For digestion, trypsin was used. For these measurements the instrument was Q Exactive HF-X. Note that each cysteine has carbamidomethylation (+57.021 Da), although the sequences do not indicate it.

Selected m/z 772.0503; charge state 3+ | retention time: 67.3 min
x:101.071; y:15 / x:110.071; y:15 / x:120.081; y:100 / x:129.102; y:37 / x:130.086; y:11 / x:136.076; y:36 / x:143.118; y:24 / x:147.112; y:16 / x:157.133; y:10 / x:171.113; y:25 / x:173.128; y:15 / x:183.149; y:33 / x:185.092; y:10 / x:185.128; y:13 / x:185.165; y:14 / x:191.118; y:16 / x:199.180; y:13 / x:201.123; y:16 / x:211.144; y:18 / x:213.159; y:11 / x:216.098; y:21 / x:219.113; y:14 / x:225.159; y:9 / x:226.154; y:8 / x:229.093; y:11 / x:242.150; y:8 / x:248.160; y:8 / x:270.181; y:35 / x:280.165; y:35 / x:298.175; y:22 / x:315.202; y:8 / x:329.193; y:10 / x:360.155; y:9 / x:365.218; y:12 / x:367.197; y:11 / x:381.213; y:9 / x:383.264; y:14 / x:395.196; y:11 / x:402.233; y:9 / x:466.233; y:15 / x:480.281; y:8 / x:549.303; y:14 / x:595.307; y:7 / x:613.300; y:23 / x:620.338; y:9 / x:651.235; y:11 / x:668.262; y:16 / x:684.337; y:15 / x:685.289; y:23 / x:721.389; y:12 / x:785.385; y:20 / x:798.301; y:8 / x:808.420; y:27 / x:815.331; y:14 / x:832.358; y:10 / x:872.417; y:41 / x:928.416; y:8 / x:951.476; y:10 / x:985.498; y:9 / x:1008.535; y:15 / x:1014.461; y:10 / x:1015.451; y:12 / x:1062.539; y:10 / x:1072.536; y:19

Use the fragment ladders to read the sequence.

The precursor's neutral mass is 2313.129 Da, given m/z 772.0503 and charge 3+.

Reading the y ions from the C-terminus, with water plus a proton (19.018) as the start:
y1 147.112: +128.094 = K
y2 248.160: +101.048 = T
y3 395.196: +147.036 = M(+15.99)
y4 466.233: +71.037 = A
y5 613.300: +147.067 = F
y6 684.337: +71.037 = A
y7 785.385: +101.048 = T
y8 872.417: +87.032 = S
y9 985.498: +113.081 = L/I
y10 1072.536: +87.038 = S
The whole peptide (MH+) lies 1241.60 above the last y ion, matching a stretch that the mass alone does not identify

b ions read from the N-terminal end; the starting point is a proton (1.007):
b2 229.093: +228.086 = possibly M + P, or N + N
b 685.289: +456.196 = a stretch that the mass alone does not identify
b 832.358: +147.069 = F

The complement of y 1072.536 lies 410.25 from b 832.358: a stretch that the mass alone does not identify

Putting the steps together: (228.086 Da)(456.196 Da)F(410.25 Da)SLSTAFAM(+15.99)TK. This is not a full sequence. Any L could be I.

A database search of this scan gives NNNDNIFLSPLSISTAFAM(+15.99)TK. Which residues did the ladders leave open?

228.086 = NN (calculated 228.086)
456.196 = NDNI (calculated 456.197)
410.25 = LSPL (calculated 410.253)
Peptide mass: 2313.131 Da (calculated).

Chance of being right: 99%
Annotated peaks: 120.081 Imm-F; 129.102 y1-H2O; 130.086 y1-NH3; 147.112 y1; 229.093 b2; 248.160 y2; 280.165 int LSP-H2O; 298.175 int LSP; 395.196 y3; 402.233 y4-CH4SO; 466.233 y4; 549.303 y5-CH4SO; 613.300 y5; 620.338 y6-CH4SO; 668.262 b6-NH3; 684.337 y6; 685.289 b6; 721.389 y7-CH4SO; 785.385 y7; 808.420 y8-CH4SO; 815.331 b7-NH3; 832.358 b7; 872.417 y8; 928.416 b8-NH3; 985.498 y9; 1008.535 y10-CH4SO; 1014.461 b9-H2O; 1015.451 b9-NH3; 1072.536 y10